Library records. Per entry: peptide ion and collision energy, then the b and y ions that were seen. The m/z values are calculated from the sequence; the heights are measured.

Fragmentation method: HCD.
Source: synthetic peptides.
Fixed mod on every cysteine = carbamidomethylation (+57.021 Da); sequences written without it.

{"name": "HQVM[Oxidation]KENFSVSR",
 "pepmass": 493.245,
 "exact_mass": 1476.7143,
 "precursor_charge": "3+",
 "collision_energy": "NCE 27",
 "x": [175.1190, 262.1510, 266.1248, 298.1635, 320.6654, 361.2194, 365.1932, 385.1867, 419.7063, 442.2082, 448.2514, 483.7538, 512.2286, 515.7424, 557.2715, 559.2584, 595.3198, 606.8057, 640.3235, 670.8350, 709.3628, 769.3661, 838.4053, 966.5003, 1113.5358],
 "relInt": [100, 150, 420, 40, 40, 250, 180, 280, 40, 130, 999, 200, 300, 80, 190, 30, 559, 549, 80, 420, 589, 30, 260, 90, 20],
 "assignment": ["y1", "y2", "b2", "y5^2", "b5^2", "y3", "b3", "b6^2", "y7^2", "b7^2", "y4", "y8^2", "b4", "b8^2", "y9^2", "b9^2", "y5", "y10^2", "b5", "y11^2", "y6", "b6", "y7", "y8", "y9"]}

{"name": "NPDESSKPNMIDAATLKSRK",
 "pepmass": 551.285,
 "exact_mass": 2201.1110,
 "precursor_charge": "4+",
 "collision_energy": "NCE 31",
 "x": [147.1128, 211.1465, 212.1030, 259.6741, 303.2139, 316.2161, 327.1299, 366.7400, 390.2459, 402.2585, 437.7771, 482.2695, 495.2906, 518.3409, 524.9678, 553.9785, 582.9892, 617.3528, 626.0034, 631.4250, 664.3457, 674.3743, 722.9007, 732.4727, 803.5098, 989.5738],
 "relInt": [493, 26, 324, 78, 39, 104, 65, 195, 337, 91, 350, 389, 584, 363, 169, 337, 545, 272, 532, 195, 999, 272, 934, 208, 91, 117],
 "assignment": ["y1", "y5^3", "b2", "y4^2", "y2", "y5^2", "b3", "y6^2", "y3", "y7^2", "y8^2", "y13^3", "y9^2", "y4", "y14^3", "y15^3", "y16^3", "y11^2", "y17^3", "y5", "y18^3", "y12^2", "y13^2", "y6", "y7", "y9"]}

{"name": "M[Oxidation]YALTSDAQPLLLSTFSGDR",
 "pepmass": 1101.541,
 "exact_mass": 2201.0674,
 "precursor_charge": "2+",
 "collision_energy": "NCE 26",
 "x": [175.1190, 311.1060, 347.1674, 382.1431, 434.1994, 495.2272, 581.2678, 596.2748, 682.3155, 683.3069, 769.3475, 798.3339, 869.3710, 882.4316, 910.9731, 946.4916, 995.5156, 997.4295, 1205.6525, 1320.6504, 1333.7111, 1404.7482, 1433.7345, 1519.7751, 1520.7665, 1606.8071, 1707.8549, 1820.9388],
 "relInt": [20, 240, 70, 380, 100, 150, 40, 100, 100, 30, 440, 60, 120, 300, 30, 30, 160, 340, 999, 90, 220, 100, 80, 90, 70, 120, 90, 20],
 "assignment": ["y1", "b2", "y3", "b3", "y4", "b4", "y5", "b5", "y6", "b6", "y7", "b7", "b8", "y8", "y17^2", "y18^2", "y9", "b9", "y11", "b12", "y12", "y13", "b13", "y14", "b14", "y15", "y16", "y17"]}

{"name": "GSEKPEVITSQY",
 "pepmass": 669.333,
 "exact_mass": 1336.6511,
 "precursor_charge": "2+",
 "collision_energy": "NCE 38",
 "x": [145.0608, 182.0812, 274.1034, 310.1397, 314.6505, 364.1847, 397.1718, 402.1983, 471.2505, 498.2195, 499.2511, 611.3035, 628.2937, 727.3621, 840.4462, 941.4938, 1028.5259],
 "relInt": [81, 511, 58, 197, 12, 35, 58, 163, 81, 12, 46, 12, 302, 999, 290, 35, 23],
 "assignment": ["b2", "y1", "b3", "y2", "b6^2", "b7^2", "y3", "b4", "b9^2", "y4", "b5", "y5", "b6", "b7", "b8", "b9", "b10"]}

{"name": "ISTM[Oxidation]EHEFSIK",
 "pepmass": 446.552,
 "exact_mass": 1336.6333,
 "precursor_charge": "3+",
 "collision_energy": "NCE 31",
 "x": [147.1128, 201.1234, 260.1969, 347.2289, 380.7030, 445.2243, 494.2973, 518.7421, 569.2659, 596.2712, 612.7819, 623.3399, 760.3988, 889.4414, 991.4189, 1036.4768, 1078.4509],
 "relInt": [559, 130, 130, 150, 80, 50, 200, 360, 410, 40, 999, 240, 350, 310, 20, 120, 40],
 "assignment": ["y1", "b2", "y2", "y3", "y6^2", "y7^2", "y4", "y8^2", "y9^2", "b10^2", "y10^2", "y5", "y6", "y7", "b8", "y8", "b9"]}

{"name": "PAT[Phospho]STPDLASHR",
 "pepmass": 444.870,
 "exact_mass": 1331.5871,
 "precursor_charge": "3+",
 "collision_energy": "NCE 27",
 "x": [156.5926, 169.0972, 175.1190, 200.1086, 235.6271, 292.1692, 312.1779, 350.1112, 398.2090, 399.2099, 437.1432, 448.7329, 470.2470, 538.1909, 583.3311, 698.3580, 750.2706, 795.4108, 863.3546],
 "relInt": [40, 80, 160, 90, 170, 170, 140, 160, 390, 949, 30, 30, 999, 190, 340, 220, 599, 210, 30],
 "assignment": ["y2^2", "b2", "y1", "y3^2", "y4^2", "y5^2", "y2", "b3", "y7^2", "y3", "b4", "y8^2", "y4", "b5", "y5", "y6", "b7", "y7", "b8"]}

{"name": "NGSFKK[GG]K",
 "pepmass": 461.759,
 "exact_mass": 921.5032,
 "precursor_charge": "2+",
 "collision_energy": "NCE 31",
 "x": [147.1128, 172.0717, 259.1037, 332.7107, 376.2267, 389.2507, 404.7374, 517.3456, 664.4141, 751.4461, 776.4050, 808.4676],
 "relInt": [460, 350, 110, 100, 519, 390, 999, 330, 460, 320, 100, 509],
 "assignment": ["y1", "b2", "b3", "y4^2", "y5^2", "y2", "y6^2", "y3", "y4", "y5", "b6", "y6"]}